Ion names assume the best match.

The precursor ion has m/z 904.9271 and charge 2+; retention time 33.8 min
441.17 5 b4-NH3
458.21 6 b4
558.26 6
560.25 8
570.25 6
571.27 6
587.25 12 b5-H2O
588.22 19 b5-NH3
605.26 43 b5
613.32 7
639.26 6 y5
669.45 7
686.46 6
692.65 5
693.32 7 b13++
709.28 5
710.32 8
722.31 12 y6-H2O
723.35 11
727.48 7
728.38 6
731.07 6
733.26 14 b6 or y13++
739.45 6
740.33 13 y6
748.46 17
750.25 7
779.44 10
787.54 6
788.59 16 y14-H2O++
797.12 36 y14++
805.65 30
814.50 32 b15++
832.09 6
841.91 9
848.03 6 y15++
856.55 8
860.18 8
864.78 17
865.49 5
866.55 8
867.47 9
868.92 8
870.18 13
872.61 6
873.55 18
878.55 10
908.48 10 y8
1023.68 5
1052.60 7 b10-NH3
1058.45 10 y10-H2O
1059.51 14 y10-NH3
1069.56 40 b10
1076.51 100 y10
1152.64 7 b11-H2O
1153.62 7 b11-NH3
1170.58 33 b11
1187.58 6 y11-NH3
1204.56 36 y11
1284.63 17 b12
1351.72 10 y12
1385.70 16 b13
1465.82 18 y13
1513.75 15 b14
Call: NTQNFKPAPATNTQNY - 0.99
Elemental formula: C78H117N23O27; Cleavages seen: 13 of 15; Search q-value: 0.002; Neutral mass: 1807.840 Da; Order taken from the database: P7-A8, P9-A10

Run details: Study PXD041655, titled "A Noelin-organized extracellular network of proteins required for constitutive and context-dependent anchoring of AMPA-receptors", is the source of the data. Organisms in this study: Mus musculus and Rattus norvegicus. Conditions of this sample: method: Orbitrap Elite, nanoLC-MS/MS, CID top-10, positive; genotype: wild type; treatment: affinity purification with anti-His-tag antibody. Enzyme used for proteolysis: trypsin. Precursors were fragmented using CID. Low-resolution MS/MS; allow 0.5 m/z on fragment masses.